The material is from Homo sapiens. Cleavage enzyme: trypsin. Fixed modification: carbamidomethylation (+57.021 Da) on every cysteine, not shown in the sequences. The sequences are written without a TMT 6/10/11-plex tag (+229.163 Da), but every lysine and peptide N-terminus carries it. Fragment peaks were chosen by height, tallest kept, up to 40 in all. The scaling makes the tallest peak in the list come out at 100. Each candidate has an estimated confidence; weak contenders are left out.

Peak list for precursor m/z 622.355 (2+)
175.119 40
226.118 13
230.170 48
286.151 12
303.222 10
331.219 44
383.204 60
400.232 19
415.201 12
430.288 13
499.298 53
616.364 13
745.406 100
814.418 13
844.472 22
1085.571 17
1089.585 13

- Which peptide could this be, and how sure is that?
    TVWEVPQR [99%]

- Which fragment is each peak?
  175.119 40 y1
226.118 13 PQ internal
230.170 48 whole tag
286.151 12 y2-NH3
303.222 10 a1
331.219 44 b1
383.204 60 y3-NH3
400.232 19 y3
415.201 12 n/a
430.288 13 b2
499.298 53 y4
616.364 13 b3
745.406 100 b4
814.418 13 y6
844.472 22 b5
1085.571 17 n/a
1089.585 13 n/a

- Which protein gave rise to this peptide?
  Mitogen-activated protein kinase 11 (MAPK11, Q15759), residues 16 to 23.

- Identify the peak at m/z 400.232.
  m/z 400.232 is due to y3, that is, the last 3 residues (PQR), charge 1+.

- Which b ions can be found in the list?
  b1, b2, b3, b4 and b5.

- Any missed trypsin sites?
  Zero.